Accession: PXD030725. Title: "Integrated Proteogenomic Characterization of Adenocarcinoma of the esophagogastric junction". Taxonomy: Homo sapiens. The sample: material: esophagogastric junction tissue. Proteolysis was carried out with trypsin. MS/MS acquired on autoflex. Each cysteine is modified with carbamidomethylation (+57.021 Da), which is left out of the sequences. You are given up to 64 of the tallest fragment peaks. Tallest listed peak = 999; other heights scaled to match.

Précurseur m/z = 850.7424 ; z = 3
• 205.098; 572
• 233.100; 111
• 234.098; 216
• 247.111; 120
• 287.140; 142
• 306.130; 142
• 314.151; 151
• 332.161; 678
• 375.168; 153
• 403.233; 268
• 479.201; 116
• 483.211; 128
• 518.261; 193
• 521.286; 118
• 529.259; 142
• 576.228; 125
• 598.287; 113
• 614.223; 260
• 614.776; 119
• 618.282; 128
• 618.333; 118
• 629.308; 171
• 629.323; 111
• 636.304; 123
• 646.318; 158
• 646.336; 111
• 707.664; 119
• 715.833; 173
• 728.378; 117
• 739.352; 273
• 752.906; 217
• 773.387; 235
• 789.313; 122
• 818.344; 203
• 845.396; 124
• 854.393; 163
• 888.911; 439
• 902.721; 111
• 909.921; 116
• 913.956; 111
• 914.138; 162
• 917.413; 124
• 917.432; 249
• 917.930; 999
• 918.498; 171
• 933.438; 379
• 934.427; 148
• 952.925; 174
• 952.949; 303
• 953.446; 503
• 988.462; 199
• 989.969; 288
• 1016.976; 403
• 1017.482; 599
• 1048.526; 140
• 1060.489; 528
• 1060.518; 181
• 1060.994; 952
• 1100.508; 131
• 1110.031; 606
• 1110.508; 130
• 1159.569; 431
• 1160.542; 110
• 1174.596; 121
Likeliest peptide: TMVVSGAAGACGSVAGQIGHFLGCSR
Match probability: 0.99
Competing matches: -
Mods: only the fixed ones
Calculated mass: 2549.1937 Da
Cleavages seen: 13 of 25
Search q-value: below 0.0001
Neutral mass: 2549.205 Da
Residues whose order the peaks leave open: T1-M2, A10-C11, G12-G16, Q17-I18, G19-H20, F21-L22, G23-R26
Peaks accounted for: y22(2+) M+1 1060.994 | b3 332.161 | y23(2+) 1110.031 | y21(2+) M+1 1017.482 | a2 205.098 | y22(2+) 1060.489 | y19(2+) M+1 953.446 | y17(2+) 888.911 | y24(2+) 1159.569 | y21(2+) 1016.976 | y8 933.438 | y19(2+) 952.949 | y6 739.352 | y18(2+) 917.432 | y15(2+) 773.387 | y20(2+) 988.462 | b5 518.261 | b7 646.318 | b3-18 314.151 | y10 1174.596 | y4 479.201 | b2 233.100